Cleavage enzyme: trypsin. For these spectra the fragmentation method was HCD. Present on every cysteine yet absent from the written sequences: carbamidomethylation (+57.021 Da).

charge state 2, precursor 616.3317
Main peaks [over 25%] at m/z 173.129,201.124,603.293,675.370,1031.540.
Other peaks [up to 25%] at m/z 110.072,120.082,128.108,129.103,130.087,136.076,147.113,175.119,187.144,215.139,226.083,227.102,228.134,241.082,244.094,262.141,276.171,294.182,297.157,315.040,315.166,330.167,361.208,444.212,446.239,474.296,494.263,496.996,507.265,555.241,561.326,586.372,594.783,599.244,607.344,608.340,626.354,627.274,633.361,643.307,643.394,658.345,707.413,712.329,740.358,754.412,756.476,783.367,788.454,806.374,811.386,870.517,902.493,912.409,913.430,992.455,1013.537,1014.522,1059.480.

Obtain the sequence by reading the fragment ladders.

At charge 2+, a precursor m/z of 616.3317 gives a neutral mass of 1230.649 Da.

Here is the y series, read from the C-terminus and starting from water plus a proton (19.018):
y1 147.113: +128.095 = K
y2 262.141: +115.028 = D
y3 361.208: +99.067 = V
y4 474.296: +113.088 = L/I
y5 561.326: +87.030 = S
y6 675.370: +114.044 = N
y7 788.454: +113.084 = L/I
y8 902.493: +114.039 = N
y9 1031.540: +129.047 = a gap consistent with E
Last y -> MH+ (whole peptide): 200.12 = perhaps L/I + S, or T + V (order unknown)

b series, reading in from the N-terminus, initial value a proton (1.007):
b2 201.124: +200.117 = perhaps L/I + S, or T + V (order unknown)
b3 330.167: +129.043 = a gap consistent with E
b4 444.212: +114.045 = N

So far the sequence reads {200.117}{129.043}NLNSLVDK, with masses in place of the unread parts. L is written for L/I.

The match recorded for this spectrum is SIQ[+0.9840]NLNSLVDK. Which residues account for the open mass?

200.117 Da is SI, whose residues add up to 200.116.
129.043 Da is Q[+0.9840], whose residues add up to 129.043.
Its calculated mass is 1230.646 Da, and the precursor gives 1230.649.

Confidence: high
Fragment assignments:
| m/z | ion |
|---|---|
| 129.103 | y_1-H2O |
| 130.087 | y_1-NH3 |
| 147.113 | y_1 |
| 173.129 | a_2 |
| 201.124 | b_2 |
| 228.134 | int(NL) |
| 244.094 | int(Q[+0.9840]N) |
| 262.141 | y_2 |
| 297.157 | int(LNS-H2O) |
| 315.166 | int(LNS) |
| 330.167 | b_3 |
| 361.208 | y_3 |
| 444.212 | b_4 |
| 474.296 | y_4 |
| 507.265 | y_9-H2O 2+ |
| 561.326 | y_5 |
| 658.345 | y_6-NH3 |
| 675.370 | y_6 |
| 740.358 | b_7-H2O |
| 788.454 | y_7 |
| 902.493 | y_8 |
| 1013.537 | y_9-H2O |
| 1014.522 | y_9-NH3 |
| 1031.540 | y_9 |